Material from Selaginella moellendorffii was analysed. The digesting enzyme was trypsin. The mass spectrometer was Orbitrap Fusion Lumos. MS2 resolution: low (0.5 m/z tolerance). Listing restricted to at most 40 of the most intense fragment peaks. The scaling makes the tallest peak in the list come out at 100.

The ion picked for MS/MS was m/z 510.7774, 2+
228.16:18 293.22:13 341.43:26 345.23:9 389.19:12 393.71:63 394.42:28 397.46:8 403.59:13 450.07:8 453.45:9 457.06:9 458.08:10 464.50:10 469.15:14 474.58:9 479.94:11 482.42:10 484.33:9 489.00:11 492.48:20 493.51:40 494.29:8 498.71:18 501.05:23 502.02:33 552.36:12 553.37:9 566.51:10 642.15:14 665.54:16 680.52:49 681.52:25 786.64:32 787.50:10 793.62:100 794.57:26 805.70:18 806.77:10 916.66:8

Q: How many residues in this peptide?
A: Length: 8 residues.

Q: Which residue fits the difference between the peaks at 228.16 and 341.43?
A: Gap 113.27: leucine or isoleucine (L/I), residue mass 113.08.

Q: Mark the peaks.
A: 793.62: y_6; 680.52: y_5; 502.02: precursor-18(2+); 341.43: b_3; 794.57: y_6+i; 681.52: y_5+i; 228.16: b_2; 552.36: y_4; 397.46: y_6(2+)

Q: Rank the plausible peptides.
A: NLLQEFTR
Confidence in the match: 0.95

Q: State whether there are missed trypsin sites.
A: No site was missed.

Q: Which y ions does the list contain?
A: y4, y5 and y6.

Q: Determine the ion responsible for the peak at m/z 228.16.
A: mz=228.16; ion=b_2; description=the first 2 residues (NL), charge 1+

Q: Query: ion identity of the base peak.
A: At m/z 793.62 the ion is y_6, which denotes the last 6 residues (LQEFTR), charge 1+.